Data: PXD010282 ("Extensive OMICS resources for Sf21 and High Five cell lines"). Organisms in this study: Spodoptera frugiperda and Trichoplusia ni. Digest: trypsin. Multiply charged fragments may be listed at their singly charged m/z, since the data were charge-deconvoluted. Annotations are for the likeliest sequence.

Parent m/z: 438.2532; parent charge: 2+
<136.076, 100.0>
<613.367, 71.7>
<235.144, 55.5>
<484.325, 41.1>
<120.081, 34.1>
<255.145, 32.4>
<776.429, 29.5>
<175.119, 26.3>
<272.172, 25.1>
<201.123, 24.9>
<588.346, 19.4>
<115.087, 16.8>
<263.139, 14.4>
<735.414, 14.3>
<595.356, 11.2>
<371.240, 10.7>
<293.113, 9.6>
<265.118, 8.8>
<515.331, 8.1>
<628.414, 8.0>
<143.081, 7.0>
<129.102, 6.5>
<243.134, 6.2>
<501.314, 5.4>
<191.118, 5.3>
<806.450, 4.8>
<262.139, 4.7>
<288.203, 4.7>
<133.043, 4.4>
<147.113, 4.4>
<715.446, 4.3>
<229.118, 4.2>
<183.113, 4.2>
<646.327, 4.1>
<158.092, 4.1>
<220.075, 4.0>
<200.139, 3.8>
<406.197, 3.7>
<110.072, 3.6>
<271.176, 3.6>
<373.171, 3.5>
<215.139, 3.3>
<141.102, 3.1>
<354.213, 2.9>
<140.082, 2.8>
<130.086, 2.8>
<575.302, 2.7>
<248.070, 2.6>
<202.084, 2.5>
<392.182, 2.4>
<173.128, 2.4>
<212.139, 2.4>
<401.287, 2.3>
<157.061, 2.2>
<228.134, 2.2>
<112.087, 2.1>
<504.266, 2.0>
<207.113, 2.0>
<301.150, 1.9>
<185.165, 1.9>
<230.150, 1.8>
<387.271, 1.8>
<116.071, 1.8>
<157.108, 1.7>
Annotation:
175.12  y1
272.17  y2
371.24  y3
484.33  y4
613.37  y5
776.43  y6
263.14  b2
392.18  b3
157.11  y1-H2O
158.09  y1-NH3
255.15  y2-NH3
354.21  y3-NH3
595.36  y5-H2O
235.14  a2
215.14  EL-CO internal
243.13  EL internal
265.12  YE-CO internal
293.11  YE internal
406.20  YEL internal
112.09  Imm-R-NH3
136.08  Imm-Y
Matches:
#1 VYELVPR (prob. 99%)
Monoisotopic mass: 874.4913 Da | Neutral mass: 874.492 Da | Stretches of unproven order: none